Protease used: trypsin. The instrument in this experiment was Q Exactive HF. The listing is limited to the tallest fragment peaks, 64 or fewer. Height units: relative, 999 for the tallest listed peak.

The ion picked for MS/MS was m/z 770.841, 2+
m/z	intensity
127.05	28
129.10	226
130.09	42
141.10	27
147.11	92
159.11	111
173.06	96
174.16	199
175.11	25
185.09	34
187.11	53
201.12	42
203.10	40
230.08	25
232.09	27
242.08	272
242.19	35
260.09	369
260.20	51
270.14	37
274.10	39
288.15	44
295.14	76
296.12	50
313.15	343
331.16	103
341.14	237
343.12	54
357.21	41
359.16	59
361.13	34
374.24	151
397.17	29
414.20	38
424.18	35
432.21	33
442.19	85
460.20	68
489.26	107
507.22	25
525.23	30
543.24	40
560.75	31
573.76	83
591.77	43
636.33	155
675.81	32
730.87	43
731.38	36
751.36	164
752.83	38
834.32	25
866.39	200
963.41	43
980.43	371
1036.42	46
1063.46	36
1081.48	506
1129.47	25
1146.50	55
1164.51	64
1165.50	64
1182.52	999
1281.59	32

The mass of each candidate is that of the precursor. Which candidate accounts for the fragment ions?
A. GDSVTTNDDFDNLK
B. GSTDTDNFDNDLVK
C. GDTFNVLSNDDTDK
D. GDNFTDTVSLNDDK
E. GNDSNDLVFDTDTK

Final answer: A, GDSVTTNDDFDNLK. How many b and y ions does each candidate match? 16 for A, 2 for B, 4 for C, 3 for D and 1 for E.

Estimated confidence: 0.99
Peak labels: 129.10 -> y1-H2O; 130.09 -> y1-NH3; 147.11 -> y1; 159.11 -> int(SV-CO); 173.06 -> b2; 175.11 -> int(TT-CO); 185.09 -> int(TT-H2O); 187.11 -> int(SV); 201.12 -> int(VT); 203.10 -> int(TT); 230.08 -> int(ND); 232.09 -> a3; 242.08 -> b3-H2O; 242.19 -> y2-H2O; 260.09 -> b3; 260.20 -> y2; 270.14 -> int(SVT-H2O); 288.15 -> int(SVT); 331.16 -> a4; 341.14 -> b4-H2O; 357.21 -> y3-NH3; 359.16 -> b4; 374.24 -> y3; 432.21 -> a5; 442.19 -> b5-H2O; 460.20 -> b5; 489.26 -> y4; 543.24 -> b6-H2O; 591.77 -> y10^2; 636.33 -> y5; 675.81 -> y12-H2O^2; 751.36 -> y6; 866.39 -> y7; 963.41 -> y8-NH3; 980.43 -> y8; 1063.46 -> y9-H2O; 1081.48 -> y9; 1164.51 -> y10-H2O; 1165.50 -> y10-NH3; 1182.52 -> y10; 1281.59 -> y11